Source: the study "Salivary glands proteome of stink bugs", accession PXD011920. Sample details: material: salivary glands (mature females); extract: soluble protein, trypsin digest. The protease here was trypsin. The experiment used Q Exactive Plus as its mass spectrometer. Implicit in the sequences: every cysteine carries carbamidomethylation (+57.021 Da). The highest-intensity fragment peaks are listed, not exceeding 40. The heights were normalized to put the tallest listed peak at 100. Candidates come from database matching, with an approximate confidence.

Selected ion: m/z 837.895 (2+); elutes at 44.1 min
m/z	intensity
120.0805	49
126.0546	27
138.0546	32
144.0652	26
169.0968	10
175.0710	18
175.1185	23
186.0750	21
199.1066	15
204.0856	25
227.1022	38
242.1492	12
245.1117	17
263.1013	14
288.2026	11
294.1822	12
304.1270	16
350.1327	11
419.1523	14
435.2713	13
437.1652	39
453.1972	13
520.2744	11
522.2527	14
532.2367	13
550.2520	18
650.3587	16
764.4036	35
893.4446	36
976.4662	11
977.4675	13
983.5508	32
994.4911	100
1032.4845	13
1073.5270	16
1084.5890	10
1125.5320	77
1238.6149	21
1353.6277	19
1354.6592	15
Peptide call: SSFDLMTENSQFLR (0.99)
Mods: none; Molecular formula: C72H111N19O25S; Calculated monoisotopic mass: 1673.7719 Da; Backbone bonds with an ion: 10 of 13; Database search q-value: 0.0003
Marked peaks: Imm-F = 120.0805 | b2 = 175.0710 | y1 = 175.1185 | internal FD = 263.1013 | y2 = 288.2026 | b3-H2O = 304.1270 | internal SFD = 350.1327 | b4-H2O = 419.1523 | y3 = 435.2713 | b4 = 437.1652 | a5 = 522.2527 | b5-H2O = 532.2367 | b5 = 550.2520 | y5 = 650.3587 | y6 = 764.4036 | y7 = 893.4446 | y8-NH3 = 977.4675 | y8 = 994.4911 | y9 = 1125.5320 | y10 = 1238.6149